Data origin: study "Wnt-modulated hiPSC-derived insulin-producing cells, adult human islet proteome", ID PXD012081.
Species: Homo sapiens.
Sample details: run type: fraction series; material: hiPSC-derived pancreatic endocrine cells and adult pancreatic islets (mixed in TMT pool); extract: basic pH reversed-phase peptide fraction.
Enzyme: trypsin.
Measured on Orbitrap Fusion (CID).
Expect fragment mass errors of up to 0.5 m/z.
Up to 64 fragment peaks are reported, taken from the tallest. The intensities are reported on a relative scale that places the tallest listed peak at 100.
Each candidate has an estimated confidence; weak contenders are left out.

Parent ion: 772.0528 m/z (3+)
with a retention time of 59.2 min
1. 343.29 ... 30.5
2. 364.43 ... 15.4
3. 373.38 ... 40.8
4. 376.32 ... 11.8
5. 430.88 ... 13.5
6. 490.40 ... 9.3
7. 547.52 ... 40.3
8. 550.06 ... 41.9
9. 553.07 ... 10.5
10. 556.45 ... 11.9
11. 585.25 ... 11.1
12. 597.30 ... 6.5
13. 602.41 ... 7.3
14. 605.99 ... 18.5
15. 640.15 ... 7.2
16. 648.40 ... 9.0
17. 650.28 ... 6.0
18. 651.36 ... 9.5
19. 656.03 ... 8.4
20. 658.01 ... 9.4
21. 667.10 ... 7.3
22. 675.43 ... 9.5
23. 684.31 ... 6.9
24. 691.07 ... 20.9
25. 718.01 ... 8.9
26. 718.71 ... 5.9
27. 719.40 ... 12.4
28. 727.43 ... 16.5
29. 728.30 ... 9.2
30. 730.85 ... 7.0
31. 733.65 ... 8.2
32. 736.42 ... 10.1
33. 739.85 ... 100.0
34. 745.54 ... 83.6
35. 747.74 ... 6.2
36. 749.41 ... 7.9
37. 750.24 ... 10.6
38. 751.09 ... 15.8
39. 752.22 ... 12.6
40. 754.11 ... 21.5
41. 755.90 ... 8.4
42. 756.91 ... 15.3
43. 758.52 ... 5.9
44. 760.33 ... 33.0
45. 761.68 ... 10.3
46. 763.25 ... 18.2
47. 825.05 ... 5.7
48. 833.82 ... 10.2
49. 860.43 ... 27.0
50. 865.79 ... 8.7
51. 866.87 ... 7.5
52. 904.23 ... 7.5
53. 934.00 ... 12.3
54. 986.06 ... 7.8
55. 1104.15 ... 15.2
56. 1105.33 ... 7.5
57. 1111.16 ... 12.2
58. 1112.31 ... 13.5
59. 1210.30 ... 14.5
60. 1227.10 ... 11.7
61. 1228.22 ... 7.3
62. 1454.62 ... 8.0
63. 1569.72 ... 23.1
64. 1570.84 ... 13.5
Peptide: (tmt)-LPPNTN(deam)DEVDEDPTGNK(tmt)
Match confidence: moderate, 75%
Also possible: (tmt)-LPPN(deam)TNDEVDEDPTGNK(tmt) [very weak, 10%]
Same sequence; the site is what is uncertain.
Measured neutral mass: 2313.137 Da
Matched peaks under the best match: 376.32 y1 +K(tmt) | 490.40 y2 +N | 547.52 y3 +G | 648.40 y4 +T | 745.54 y5 +P | 373.38 y5++ | 860.43 y6 +D | 430.88 y6++ | 553.07 y8++ +DE | 602.41 y9++ +V | 667.10 y10++ +E | 343.29 b1 +(tmt)-L | 651.36 b4 +PPN | 556.45 b8++ | 605.99 b9++ +V | 1454.62 b11 +DE | 1569.72 b12 +D | 833.82 b13++ +P | 727.43 y5-H2O | 658.01 y10-H2O++ | 718.71 b11-H2O++ | 825.05 b13-H2O++ | 728.30 y5-H2O isotope | 1570.84 b12 isotope